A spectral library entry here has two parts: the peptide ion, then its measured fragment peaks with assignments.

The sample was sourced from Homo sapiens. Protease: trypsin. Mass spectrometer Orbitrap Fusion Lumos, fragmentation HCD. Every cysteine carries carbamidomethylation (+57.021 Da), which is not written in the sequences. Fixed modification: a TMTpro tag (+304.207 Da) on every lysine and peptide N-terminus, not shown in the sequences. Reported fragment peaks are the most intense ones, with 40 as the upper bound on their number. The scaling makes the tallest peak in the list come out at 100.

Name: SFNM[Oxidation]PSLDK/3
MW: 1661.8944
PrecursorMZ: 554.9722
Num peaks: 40
120.081 10 imm F
136.076 18
157.097 11 internal PS-CO
178.406 29
182.081 7
185.092 10 internal PS
230.170 9
284.087 7
305.214 9 cleaved tag
327.182 6
346.190 7
368.701 12
392.246 21 b1
400.700 20
418.299 24
432.262 8 y5^2
443.225 8
451.320 59 y1
525.300 6
533.974 7
539.315 26 b2
550.388 11
566.347 61 y2
581.362 13
588.295 20
621.425 8
625.363 7 a3
653.358 100 b3
653.401 8
679.431 28 y3
687.364 11
708.400 7
711.365 23
736.395 12 b4-CH4SO
766.463 19 y4
767.426 9
768.429 19
800.393 26 b4
863.516 27 y5
939.474 13
P(correct): 0.99